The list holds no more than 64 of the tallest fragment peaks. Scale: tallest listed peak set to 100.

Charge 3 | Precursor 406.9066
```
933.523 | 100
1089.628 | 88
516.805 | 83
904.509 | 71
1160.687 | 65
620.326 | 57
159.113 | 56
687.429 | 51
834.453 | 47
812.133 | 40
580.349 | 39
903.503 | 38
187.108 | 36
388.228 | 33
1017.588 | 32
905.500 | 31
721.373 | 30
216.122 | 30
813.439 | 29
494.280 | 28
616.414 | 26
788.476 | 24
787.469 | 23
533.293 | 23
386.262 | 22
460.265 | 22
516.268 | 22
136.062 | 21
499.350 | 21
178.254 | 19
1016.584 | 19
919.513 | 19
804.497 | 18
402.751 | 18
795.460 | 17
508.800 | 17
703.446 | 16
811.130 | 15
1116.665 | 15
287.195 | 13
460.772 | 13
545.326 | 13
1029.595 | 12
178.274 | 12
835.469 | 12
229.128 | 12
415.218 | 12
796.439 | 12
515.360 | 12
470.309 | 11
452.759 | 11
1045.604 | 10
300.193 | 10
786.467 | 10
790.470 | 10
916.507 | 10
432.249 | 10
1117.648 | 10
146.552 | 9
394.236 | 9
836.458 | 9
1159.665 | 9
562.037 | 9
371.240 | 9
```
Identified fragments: 933.52 -> c(9), 1089.63 -> c(10), 516.81 -> y(9)^2+, 904.51 -> z(8)+1, 620.33 -> c(6), 159.11 -> a(2), 687.43 -> z(6), 834.45 -> c(8), 903.50 -> z(8), 187.11 -> b(2), 1017.59 -> z(9)+1, 721.37 -> c(7), 616.41 -> y(5), 788.48 -> z(7), 787.47 -> y(7)-17, 533.29 -> c(5), 386.26 -> z(3), 460.27 -> y(8)^2+, 516.27 -> b(5), 499.35 -> z(4), 1016.58 -> z(9), 919.51 -> y(8), 804.50 -> y(7), 402.75 -> y(7)^2+, 508.80 -> z(9)^2+, 703.45 -> y(6), 1116.67 -> z(10)+1, 287.20 -> z(2), 545.33 -> c(10)^2+, 415.22 -> b(4), 515.36 -> y(4), 470.31 -> int(TIVR), 300.19 -> b(3), 916.51 -> b(9), 432.25 -> c(4), 394.24 -> y(7)-17^2+
First choice: SVIDTSTIVRK - 99%
PTMs: none; Molecular formula: C52H95N15O18; Calculated mass: 1217.6980 Da; Mass error: +0.0 ppm; Share of listed intensity explained: 67%; Bonds covered: 9 of 10; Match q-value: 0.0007; Protein's organism: Homo sapiens; Residues whose order the peaks leave open: S1-V2

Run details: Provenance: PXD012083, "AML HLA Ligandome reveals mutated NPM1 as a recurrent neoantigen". Source species: Homo sapiens. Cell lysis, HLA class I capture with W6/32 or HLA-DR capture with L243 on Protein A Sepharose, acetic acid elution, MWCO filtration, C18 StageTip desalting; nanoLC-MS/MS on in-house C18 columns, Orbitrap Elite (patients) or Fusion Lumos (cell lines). The sample: clinical group: acute myeloid leukemia; extract: HLA-bound peptides (immunoprecipitation). Protease: none. Precursors were fragmented using EThcD.